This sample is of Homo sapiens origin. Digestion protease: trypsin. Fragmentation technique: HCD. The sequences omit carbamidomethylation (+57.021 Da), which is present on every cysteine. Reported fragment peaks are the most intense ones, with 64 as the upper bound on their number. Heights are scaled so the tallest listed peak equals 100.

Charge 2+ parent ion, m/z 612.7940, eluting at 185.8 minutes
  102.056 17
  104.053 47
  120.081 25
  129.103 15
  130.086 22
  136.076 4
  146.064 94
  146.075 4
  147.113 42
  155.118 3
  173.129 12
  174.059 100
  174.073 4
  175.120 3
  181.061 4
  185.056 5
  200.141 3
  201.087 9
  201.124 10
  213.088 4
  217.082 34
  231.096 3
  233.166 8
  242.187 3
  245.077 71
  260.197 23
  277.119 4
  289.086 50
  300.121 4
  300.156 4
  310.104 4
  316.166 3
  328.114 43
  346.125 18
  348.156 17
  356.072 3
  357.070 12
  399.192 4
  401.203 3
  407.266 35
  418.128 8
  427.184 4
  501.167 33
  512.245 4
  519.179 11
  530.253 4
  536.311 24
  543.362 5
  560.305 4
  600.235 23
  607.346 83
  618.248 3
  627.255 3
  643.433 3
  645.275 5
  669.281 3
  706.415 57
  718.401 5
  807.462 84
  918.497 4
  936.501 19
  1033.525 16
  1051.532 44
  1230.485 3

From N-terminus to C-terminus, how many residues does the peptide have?
Length: 10 residues.

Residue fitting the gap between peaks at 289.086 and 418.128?
The gap comes to 129.042. The residue that fits is glutamate (E), residue mass 129.043.

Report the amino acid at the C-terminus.
Lysine [K].

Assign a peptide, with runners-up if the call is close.
[Acetyl]-MDETVAEFIK (confident)

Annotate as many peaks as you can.
y(1) = 147.113; y(2) = 260.197; y(3) = 407.266; y(4) = 536.311; y(5) = 607.346; y(6) = 706.415; y(7) = 807.462; y(8) = 936.501; y(9) = 1051.532; b(1) = 174.059; b(2) = 289.086; b(3) = 418.128; b(4) = 519.179; b(5) = 618.248; y(1)-H2O = 129.103; y(1)-NH3 = 130.086; y(2)-H2O = 242.187; y(8)-H2O = 918.497; y(9)-H2O = 1033.525; b(4)-H2O = 501.167; b(5)-H2O = 600.235; a(1) = 146.064; int(TV-CO) = 173.129; int(AE) = 201.087; int(TV) = 201.124; int(ET-H2O) = 213.088; int(DE-CO) = 217.082; int(ET) = 231.096; int(DE) = 245.077; int(EF) = 277.119; int(VAE) = 300.156; int(DET-H2O) = 328.114; int(DET) = 346.125; int(AEF) = 348.156; int(ETVA) = 401.203; immonium E = 102.056; immonium M = 104.053; immonium F = 120.081

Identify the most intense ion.
Identity of m/z 174.059: b(1) - the first residue (M), charge 1+.

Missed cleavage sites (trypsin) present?
Missed cleavages: none.